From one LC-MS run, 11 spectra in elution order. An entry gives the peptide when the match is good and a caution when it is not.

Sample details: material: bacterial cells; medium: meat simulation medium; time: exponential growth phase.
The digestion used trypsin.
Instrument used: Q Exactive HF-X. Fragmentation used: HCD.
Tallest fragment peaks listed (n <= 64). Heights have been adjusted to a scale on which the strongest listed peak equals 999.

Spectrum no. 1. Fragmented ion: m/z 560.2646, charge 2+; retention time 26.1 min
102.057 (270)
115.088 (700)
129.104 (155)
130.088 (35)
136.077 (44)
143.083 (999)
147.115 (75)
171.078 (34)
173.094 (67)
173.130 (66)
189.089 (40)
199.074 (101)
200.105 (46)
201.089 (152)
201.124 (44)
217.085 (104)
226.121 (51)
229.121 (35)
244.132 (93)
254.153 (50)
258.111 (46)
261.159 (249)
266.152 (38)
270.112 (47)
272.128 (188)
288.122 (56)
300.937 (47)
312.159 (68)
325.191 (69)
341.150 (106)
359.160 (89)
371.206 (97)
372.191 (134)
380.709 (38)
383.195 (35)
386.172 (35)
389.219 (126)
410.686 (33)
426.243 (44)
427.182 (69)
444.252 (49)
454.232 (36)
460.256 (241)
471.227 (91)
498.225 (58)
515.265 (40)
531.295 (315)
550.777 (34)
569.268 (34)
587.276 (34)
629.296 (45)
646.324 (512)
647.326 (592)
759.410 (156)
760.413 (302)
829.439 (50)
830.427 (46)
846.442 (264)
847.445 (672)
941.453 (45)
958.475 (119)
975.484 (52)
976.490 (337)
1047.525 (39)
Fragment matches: 102.057 imm. E, 136.077 imm. Y, 410.686 y6(2+)
Proposed peptides:
- ALN[Deamidated]HDYTER, probability 25%

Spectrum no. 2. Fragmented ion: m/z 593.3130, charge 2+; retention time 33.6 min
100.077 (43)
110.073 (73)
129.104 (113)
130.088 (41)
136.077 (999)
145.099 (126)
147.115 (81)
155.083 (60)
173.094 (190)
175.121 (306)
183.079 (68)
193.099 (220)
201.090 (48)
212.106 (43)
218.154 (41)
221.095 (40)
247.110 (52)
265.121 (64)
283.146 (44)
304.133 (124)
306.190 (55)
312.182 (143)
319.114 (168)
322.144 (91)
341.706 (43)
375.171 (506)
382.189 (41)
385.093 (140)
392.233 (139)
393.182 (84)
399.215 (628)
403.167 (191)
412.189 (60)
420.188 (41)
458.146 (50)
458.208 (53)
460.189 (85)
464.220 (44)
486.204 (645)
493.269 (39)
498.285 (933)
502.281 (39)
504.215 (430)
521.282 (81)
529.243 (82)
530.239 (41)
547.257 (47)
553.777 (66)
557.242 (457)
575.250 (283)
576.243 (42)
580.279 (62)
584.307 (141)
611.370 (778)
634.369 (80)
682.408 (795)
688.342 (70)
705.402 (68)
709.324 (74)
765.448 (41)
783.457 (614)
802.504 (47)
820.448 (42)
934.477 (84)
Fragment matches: none made
Proposed peptides: none found

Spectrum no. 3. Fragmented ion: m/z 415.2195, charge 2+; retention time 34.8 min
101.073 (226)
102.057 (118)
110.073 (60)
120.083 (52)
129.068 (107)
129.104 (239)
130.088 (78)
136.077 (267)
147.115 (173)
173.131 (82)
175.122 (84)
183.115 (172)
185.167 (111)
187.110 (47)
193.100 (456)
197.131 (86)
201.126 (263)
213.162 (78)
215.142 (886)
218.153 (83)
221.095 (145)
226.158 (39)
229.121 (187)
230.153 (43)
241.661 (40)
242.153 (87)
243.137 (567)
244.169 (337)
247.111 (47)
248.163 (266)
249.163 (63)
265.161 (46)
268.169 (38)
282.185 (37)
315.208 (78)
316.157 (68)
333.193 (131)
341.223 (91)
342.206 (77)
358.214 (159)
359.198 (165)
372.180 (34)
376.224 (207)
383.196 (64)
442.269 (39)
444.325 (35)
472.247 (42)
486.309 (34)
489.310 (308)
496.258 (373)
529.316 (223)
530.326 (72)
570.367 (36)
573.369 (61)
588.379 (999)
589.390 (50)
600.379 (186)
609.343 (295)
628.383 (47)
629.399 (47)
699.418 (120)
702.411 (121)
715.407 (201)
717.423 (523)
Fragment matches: 136.077 imm. Y, 175.122 y1, 193.100 a2, 221.095 b2, 333.193 y3, 496.258 y4, 609.343 y5
Proposed peptides:
- GYLYTGR, probability 45%

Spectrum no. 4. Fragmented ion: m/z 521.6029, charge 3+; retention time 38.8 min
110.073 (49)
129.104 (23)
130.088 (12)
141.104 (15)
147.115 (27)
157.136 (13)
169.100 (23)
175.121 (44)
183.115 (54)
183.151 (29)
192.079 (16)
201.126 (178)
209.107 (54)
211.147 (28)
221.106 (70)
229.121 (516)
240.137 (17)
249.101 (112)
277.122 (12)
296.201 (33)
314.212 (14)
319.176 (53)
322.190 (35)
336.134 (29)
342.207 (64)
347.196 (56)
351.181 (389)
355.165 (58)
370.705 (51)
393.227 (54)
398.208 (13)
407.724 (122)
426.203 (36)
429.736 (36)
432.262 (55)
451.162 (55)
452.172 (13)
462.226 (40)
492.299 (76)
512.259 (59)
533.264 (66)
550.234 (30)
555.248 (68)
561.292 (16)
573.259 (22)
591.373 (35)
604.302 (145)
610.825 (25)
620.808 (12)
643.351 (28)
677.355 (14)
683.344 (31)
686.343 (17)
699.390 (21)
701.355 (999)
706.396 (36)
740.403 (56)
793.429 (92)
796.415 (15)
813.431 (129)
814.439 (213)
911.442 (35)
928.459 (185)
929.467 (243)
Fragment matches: 110.073 imm. H, 175.121 y1, 209.107 b2, 322.190 b3, 370.705 y6(2+), 620.808 y10(2+), 643.351 y5, 677.355 y11(2+), 740.403 y6
Proposed peptides:
- AHLFDTHPPIEER selected as M+1, probability 45%

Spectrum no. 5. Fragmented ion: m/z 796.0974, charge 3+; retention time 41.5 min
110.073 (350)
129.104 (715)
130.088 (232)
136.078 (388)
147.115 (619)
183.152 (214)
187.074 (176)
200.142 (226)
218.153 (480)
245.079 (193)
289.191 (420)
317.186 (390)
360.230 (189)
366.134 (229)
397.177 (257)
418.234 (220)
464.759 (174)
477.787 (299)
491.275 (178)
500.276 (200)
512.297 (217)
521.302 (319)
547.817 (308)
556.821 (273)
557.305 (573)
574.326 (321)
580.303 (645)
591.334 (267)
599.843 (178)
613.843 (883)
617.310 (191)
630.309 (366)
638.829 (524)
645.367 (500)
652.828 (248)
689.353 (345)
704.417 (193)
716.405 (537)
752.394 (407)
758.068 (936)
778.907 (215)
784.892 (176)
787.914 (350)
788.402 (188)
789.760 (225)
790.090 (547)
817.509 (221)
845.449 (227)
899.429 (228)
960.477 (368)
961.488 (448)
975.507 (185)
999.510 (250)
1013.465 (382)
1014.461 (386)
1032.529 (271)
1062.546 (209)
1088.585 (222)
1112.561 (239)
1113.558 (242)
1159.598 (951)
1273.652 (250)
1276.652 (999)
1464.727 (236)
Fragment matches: 110.073 imm. H, 129.104 y1-H2O, 130.088 y1-NH3, 147.115 y1, 183.152 a2, 200.142 y2-H2O, 218.153 y2, 289.191 y3, 418.234 y4, 477.787 b9(2+), 500.276 y5-NH3, 512.297 b10-H2O(2+), 521.302 b10(2+), 547.817 b11-H2O(2+), 556.821 b11(2+), 580.303 y11(2+), 591.334 b6, 613.843 b12(2+), 704.417 b7, 758.068 y22(3+), 784.892 y15(2+), 789.760 precursor-H2O(3+), 790.090 precursor-NH3(3+), 817.509 b8, 975.507 y9, 1062.546 y10, 1159.598 y11, 1273.652 y12
Proposed peptides:
- IPGSHVIIHSANPSDETLVEAAK selected as M+1, probability 99%
Explained intensity: 48%

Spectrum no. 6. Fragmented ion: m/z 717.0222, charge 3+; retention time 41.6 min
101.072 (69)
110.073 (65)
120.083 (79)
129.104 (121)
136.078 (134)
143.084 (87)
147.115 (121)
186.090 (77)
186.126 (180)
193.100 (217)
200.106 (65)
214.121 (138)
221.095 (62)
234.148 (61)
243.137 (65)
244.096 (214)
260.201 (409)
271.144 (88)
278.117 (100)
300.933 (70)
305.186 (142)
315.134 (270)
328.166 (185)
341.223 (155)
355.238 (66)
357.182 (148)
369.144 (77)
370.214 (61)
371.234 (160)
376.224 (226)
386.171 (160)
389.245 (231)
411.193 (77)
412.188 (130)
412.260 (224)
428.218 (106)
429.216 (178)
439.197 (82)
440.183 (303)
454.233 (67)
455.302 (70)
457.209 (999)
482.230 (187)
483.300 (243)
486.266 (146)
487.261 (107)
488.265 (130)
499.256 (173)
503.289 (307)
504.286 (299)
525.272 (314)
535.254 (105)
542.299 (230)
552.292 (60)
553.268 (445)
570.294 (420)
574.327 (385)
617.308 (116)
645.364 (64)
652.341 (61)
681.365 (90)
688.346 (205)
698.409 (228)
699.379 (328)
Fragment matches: 101.072 imm. Q, 110.073 imm. H, 136.078 imm. Y, 193.100 a2, 221.095 b2, 278.117 b3, 488.265 y5, 504.286 b5, 617.308 y6, 688.346 y7
Proposed peptides:
- GYGILAHQDLNEM[Oxidation]AENAAGR selected as M+3, probability 60%

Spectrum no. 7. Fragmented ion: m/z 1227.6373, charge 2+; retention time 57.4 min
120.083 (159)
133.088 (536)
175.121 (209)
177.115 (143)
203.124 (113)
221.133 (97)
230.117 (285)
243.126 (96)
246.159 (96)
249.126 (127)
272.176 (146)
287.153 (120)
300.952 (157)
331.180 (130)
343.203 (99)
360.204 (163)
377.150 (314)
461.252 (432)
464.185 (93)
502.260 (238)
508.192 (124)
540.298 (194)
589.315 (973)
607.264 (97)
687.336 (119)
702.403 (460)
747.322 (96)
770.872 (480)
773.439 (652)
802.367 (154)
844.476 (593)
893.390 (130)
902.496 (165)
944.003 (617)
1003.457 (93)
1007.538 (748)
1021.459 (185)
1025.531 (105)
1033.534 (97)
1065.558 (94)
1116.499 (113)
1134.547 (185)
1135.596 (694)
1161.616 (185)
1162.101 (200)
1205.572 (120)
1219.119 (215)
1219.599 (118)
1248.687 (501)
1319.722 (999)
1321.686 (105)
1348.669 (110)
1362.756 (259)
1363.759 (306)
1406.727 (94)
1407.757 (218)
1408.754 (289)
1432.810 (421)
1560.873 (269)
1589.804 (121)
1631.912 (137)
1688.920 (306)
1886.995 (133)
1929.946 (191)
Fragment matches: 120.083 imm. F, 175.121 y1, 203.124 a2, 230.117 int(QT), 246.159 y2, 343.203 int(IQT), 360.204 y3, 377.150 int(FGGD), 461.252 y4, 589.315 y5, 607.264 b6, 702.403 y6, 747.322 b8-H2O, 773.439 y7, 844.476 y8, 893.390 b10, 1003.457 b11-H2O, 1007.538 y9, 1021.459 b11, 1134.547 b12, 1135.596 y10, 1205.572 b13, 1248.687 y11, 1319.722 y12, 1432.810 y13, 1560.873 y14, 1631.912 y15, 1688.920 y16
Proposed peptides:
- VMFGGDSAGAQIALQYAAIQTNAR selected as M+1, probability 99%
Explained intensity: 59%

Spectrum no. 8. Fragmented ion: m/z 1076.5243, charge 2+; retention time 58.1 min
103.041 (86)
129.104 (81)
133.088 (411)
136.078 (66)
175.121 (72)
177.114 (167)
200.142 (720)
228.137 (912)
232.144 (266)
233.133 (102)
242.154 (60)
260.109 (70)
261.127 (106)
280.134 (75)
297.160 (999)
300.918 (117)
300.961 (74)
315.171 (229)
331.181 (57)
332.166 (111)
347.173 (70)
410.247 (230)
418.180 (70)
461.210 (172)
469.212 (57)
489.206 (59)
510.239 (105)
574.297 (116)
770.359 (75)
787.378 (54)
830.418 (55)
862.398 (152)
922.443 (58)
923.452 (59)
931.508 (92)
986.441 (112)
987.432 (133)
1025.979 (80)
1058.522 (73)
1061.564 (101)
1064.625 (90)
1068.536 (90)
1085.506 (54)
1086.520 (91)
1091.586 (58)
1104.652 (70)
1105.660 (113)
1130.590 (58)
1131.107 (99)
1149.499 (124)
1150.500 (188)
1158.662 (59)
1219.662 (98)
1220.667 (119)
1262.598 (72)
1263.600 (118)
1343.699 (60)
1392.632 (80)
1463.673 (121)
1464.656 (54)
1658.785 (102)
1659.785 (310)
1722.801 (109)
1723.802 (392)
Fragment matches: 136.078 imm. Y, 175.121 y1, 200.142 a2, 228.137 b2, 232.144 y2, 233.133 int(PY-CO), 261.127 int(PY), 297.160 b3-H2O, 315.171 b3, 332.166 int(PYA), 347.173 y3, 410.247 b4-H2O, 461.210 int(PYAE), 510.239 y4, 574.297 int(PYAEL), 770.359 y6, 922.443 y8-CH4SO, 923.452 y8-CH4SO 13C, 986.441 y8, 1085.506 y9-CH4SO, 1149.499 y9, 1150.500 y9 13C, 1262.598 y10, 1263.600 y10 13C, 1658.785 y14-CH4SO, 1659.785 y14-CH4SO 13C, 1722.801 y14, 1723.802 y14 13C
Proposed peptides:
- NISLPYAELYSEM[Oxidation]IYDGR selected as M+2, probability 99%
Explained intensity: 64%

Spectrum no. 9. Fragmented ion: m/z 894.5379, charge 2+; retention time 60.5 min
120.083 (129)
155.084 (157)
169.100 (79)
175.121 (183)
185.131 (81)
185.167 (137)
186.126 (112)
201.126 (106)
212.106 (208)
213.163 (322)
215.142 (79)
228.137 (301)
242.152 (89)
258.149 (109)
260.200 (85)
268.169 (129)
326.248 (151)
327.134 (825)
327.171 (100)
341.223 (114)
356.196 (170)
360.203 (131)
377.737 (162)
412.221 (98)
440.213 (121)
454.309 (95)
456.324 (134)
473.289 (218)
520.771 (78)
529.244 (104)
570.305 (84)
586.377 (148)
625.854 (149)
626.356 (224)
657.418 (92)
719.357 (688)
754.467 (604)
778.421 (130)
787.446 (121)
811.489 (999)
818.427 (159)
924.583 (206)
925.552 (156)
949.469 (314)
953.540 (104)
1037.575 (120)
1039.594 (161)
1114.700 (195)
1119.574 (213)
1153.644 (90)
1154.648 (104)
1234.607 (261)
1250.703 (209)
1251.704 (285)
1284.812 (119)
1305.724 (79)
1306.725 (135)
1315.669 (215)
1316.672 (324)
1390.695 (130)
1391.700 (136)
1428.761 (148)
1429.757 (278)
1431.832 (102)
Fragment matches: 120.083 imm. F, 228.137 b2, 260.200 y2, 356.196 b3, 1114.700 y10, 1284.812 y12
Proposed peptides:
- VQQFGITQAQILTVLK selected as M+1, probability 60%

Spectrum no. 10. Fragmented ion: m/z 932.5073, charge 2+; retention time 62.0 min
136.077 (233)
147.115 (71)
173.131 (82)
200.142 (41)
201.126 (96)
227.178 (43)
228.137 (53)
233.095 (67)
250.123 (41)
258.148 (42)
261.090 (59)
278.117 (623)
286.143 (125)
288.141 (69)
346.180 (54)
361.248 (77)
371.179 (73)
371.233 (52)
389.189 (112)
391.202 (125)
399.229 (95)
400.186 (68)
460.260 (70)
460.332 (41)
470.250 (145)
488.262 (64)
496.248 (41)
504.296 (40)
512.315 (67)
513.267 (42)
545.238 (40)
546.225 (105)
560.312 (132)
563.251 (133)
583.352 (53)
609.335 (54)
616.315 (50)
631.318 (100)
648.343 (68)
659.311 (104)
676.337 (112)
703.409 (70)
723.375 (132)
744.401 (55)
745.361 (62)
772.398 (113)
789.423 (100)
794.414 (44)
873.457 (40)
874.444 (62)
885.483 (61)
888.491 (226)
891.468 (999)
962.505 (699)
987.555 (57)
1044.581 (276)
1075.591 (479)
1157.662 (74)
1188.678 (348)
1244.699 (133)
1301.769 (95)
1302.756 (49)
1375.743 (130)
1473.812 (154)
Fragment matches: 136.077 imm. Y, 147.115 y1, 200.142 int(NI-CO), 227.178 int(IL), 228.137 int(NI), 250.123 a2, 258.148 y2-H2O, 261.090 b2-NH3, 278.117 b2, 286.143 int(IGD), 371.233 y3-H2O, 389.189 int(PAYG), 391.202 b3, 399.229 int(IGDI), 400.186 int(NIGD), 545.238 b5-H2O, 546.225 b5-NH3, 560.312 y5, 563.251 b5, 616.315 int(PAYGNL), 648.343 a6, 659.311 b6-NH3, 676.337 b6, 723.375 y6, 772.398 b7-NH3, 789.423 b7, 794.414 y7, 873.457 y8-H2O, 874.444 y8-NH3, 885.483 b8-NH3, 891.468 y8, 962.505 y9, 1075.591 y10, 1188.678 y11, 1301.769 y12, 1473.812 y14
Proposed peptides:
- YNIGDILLAPAYGNLEK, probability 99%
Explained intensity: 71%

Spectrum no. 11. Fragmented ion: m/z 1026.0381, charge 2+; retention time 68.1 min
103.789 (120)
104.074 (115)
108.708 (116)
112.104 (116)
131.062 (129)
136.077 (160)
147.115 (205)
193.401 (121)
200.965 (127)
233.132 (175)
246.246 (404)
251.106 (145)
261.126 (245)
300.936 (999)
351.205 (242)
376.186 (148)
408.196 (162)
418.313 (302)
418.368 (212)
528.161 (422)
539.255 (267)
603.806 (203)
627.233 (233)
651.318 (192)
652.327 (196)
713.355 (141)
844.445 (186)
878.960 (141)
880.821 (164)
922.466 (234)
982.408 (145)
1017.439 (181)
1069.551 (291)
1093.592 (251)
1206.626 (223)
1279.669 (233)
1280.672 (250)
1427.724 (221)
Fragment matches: 136.077 imm. Y, 147.115 y1, 251.106 b2, 376.186 y3, 539.255 y4, 652.327 y5, 1093.592 y10, 1279.669 y11, 1280.672 y11 13C
Proposed peptides:
- YSLPYFWGTLGIIYNDK selected as M+1, probability 90%
Explained intensity: 22%